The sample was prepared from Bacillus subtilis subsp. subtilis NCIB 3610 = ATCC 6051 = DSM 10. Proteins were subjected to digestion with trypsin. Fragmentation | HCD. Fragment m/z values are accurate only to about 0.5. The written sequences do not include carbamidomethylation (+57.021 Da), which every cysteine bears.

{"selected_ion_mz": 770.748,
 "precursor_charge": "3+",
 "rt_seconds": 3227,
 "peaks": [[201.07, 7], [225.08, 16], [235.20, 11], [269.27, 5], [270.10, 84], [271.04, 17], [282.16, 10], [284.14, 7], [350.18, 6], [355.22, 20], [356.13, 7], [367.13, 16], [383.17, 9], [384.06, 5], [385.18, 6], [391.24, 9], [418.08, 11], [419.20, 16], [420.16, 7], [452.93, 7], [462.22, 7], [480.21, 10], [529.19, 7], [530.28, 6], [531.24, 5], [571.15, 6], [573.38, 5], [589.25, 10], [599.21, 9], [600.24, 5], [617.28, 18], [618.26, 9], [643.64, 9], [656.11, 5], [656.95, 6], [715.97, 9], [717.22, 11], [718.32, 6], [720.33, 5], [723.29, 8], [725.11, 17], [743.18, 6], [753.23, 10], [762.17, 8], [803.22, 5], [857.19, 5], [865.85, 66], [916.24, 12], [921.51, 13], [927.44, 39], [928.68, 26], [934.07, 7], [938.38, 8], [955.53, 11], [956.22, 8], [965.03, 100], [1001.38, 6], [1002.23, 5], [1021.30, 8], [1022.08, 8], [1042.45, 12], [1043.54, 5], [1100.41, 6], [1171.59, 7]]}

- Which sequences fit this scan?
  VGIIPTPAIHPGDDPIWIGGER (0.99)

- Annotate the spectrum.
  418.08: y4, 717.22: y6, 927.44: y8, 1042.45: y9, 725.11: y13++, 865.85: y16++, 916.24: y17++, 643.64: y18+++, 270.10: b3, 383.17: b4, 480.21: b5, 715.97: y13-H2O++, 955.53: y18-H2O++, 462.22: b5-H2O, 355.22: a4, 599.21: y11-NH3++ or y11-H2O++, 718.32: y6 M+1, 1043.54: y9 M+1